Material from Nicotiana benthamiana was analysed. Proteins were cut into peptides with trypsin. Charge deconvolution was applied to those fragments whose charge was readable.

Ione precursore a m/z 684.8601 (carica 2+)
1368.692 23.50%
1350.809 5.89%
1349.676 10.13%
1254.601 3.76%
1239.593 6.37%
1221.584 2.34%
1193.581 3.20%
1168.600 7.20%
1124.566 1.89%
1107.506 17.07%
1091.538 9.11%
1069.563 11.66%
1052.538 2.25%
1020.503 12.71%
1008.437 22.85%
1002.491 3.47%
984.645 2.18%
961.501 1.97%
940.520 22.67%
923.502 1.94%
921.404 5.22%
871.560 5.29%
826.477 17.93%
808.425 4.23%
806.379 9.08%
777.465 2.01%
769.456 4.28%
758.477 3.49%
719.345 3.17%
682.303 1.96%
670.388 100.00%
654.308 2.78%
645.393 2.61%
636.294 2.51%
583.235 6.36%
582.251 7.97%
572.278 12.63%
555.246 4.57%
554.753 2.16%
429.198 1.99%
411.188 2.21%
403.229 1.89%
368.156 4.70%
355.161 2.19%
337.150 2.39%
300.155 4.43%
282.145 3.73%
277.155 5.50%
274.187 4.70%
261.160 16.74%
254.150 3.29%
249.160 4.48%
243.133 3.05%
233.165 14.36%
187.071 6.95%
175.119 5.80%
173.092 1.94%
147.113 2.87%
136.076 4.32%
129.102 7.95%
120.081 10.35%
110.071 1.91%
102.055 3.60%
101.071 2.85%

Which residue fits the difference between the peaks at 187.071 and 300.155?
Spacing 113.084 -> leucine or isoleucine (L/I), residue mass 113.084.

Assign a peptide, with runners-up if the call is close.
EGLENGVPGLEVR
Chance of being right: 0.99

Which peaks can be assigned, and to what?
y1 = 175.12 | y2 = 274.19 | y3 = 403.23 | y6 = 670.39 | y7 = 769.46 | y8 = 826.48 | y9 = 940.52 | y10 = 1069.56 | b2 = 187.07 | b3 = 300.16 | b4 = 429.20 | y9-NH3 = 923.50 | y10-NH3 = 1052.54 | b3-H2O = 282.15 | b4-H2O = 411.19 | b6-H2O = 582.25 | b6-NH3 = 583.24 | b7-NH3 = 682.30 | a1 = 102.06 | internal-LE = 243.13 | internal-GVP = 254.15